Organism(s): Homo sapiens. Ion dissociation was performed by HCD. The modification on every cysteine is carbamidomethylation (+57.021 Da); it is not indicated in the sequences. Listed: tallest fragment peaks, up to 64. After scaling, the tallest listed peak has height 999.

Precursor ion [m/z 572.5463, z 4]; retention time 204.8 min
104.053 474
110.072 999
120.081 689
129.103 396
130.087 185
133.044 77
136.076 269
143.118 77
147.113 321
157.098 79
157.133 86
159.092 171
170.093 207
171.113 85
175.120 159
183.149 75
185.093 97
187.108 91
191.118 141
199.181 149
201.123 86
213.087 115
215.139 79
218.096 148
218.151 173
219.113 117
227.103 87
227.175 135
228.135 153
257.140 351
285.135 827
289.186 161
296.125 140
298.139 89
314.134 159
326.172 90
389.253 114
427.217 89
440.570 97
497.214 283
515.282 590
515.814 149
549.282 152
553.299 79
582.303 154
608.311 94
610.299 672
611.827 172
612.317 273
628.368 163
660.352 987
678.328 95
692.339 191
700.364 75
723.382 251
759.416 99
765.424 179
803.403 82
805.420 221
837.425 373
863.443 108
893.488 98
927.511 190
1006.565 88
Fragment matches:
imm H	110.072
y12++	660.352
b2+	285.135
imm F	120.081
b5+	610.299
y5+	515.282
imm M	104.053
y1-H2O+	129.103
b7+	837.425
a2+	257.140
y1+	147.113
b4+	497.214
b6+	723.382
int PSELQH	692.339
y1-NH3+	130.087
y7+	765.424
y2+	218.151
y11++	611.827
y6+	628.368
y3+	289.186
int PSE	314.134
a5+	582.303
int LN	228.135
int IL-CO	199.181
int PSE-H2O	296.125
int IL	227.175
int PD	213.087
y8+	893.488
int PS	185.093
y12+++	440.570
int PDI	326.172
int PEA	298.139
int PSEL	427.217
y9+	1006.565
int PE	227.103
y2-NH3+	201.123
int PS-CO	157.098
int PDILN	553.299
Best hit: HFPDILNMPSELQHLPEAAK
How sure: very high
Alternative assignments: none close
Modified residues: none | Elemental formula: C103H159N27O30S | Theoretical neutral mass: 2286.1467 Da | Mass error: +4.1 ppm | Matched intensity: 75% | Bonds covered: 15 of 19 | Species: Homo sapiens | Order not fixed by the main ion series: H1-F2, P3-D4, S10-E11, P16-E17